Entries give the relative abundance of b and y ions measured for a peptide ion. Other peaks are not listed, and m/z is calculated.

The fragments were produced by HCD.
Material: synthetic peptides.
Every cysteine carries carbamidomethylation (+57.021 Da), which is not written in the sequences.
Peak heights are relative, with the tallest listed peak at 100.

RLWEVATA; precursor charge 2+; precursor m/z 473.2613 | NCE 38
191.103 29 y2
262.140 1 y3
270.192 5 b2
293.161 2 b4^2
456.272 10 b3
585.314 100 b4
684.383 44 b5
755.420 32 b6
856.468 1 b7

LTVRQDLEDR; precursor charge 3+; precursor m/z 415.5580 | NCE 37
175.119 100 y1
215.139 13 b2
290.146 61 y2
419.188 20 y3
466.233 11 y7^2
470.309 2 b4
515.767 42 y8^2
532.273 40 y4
535.777 2 b9^2
566.291 70 y9^2
647.299 17 y5
713.394 22 b6
775.358 21 y6
931.459 1 y7

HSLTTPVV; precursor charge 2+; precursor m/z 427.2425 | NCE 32
118.086 55 y1
217.155 2 y2
225.098 4 b2
270.642 4 b5^2
314.207 3 y3
319.169 7 b6^2
439.230 21 b4
540.278 100 b5
637.330 6 b6
736.399 8 b7

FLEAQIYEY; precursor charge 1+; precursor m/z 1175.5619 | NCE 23
261.160 5 b2
390.202 10 b3
461.239 13 b4
474.187 4 y3
587.271 6 y4
589.298 62 b5
702.382 100 b6
715.330 12 y5
786.367 6 y6
865.445 42 b7
915.409 3 y7
994.488 41 b8

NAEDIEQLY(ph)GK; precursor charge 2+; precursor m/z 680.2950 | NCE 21
147.113 2 y1
186.087 77 b2
204.134 40 y2
315.130 43 b3
430.157 41 b4
447.164 57 y3
523.234 2 y8^2
543.241 36 b5
560.248 32 y4
587.755 36 y9^2
623.274 29 y10^2
672.284 35 b6
688.307 32 y5
800.342 19 b7
817.349 87 y6
913.426 25 b8
930.433 38 y7
1045.460 100 y8
1156.456 41 b9
1174.503 88 y9

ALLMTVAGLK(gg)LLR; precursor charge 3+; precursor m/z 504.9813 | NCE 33
175.119 13 y1
185.128 51 b2
288.203 10 y2
298.213 12 b3
322.216 3 y4^2
378.758 4 y5^2
401.287 18 y3
407.269 6 y6^2
442.787 17 y7^2
492.322 10 y8^2
542.846 14 y9^2
608.366 12 y10^2
643.425 29 y4
664.908 7 y11^2
756.509 13 y5
813.531 78 y6
884.568 100 y7
983.636 29 y8
1084.684 38 y9
1215.724 3 y10

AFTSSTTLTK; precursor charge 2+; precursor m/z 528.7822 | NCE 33
147.113 21 y1
219.113 43 b2
248.160 25 y2
320.160 8 b3
361.245 15 y3
462.292 12 y4
494.225 1 b5
563.340 15 y5
650.372 38 y6
737.404 58 y7
838.452 100 y8
985.520 2 y9

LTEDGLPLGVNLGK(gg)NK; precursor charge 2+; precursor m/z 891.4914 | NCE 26
215.139 2 b2
261.156 2 y2
459.209 3 b4
503.294 2 y3
516.230 8 b5
560.315 6 y4
577.338 12 y10^2
629.314 13 b6
633.880 1 y11^2
662.391 2 y12^2
673.399 2 y5
719.904 2 y13^2
726.367 1 b7
784.426 3 y14^2
787.442 10 y6
834.949 3 y15^2
839.451 2 b8
886.510 3 y7
896.472 1 b9
943.532 14 y8
995.541 2 b10
1056.616 3 y9
1153.669 100 y10
1266.753 2 y11
1323.774 4 y12
1438.801 2 y13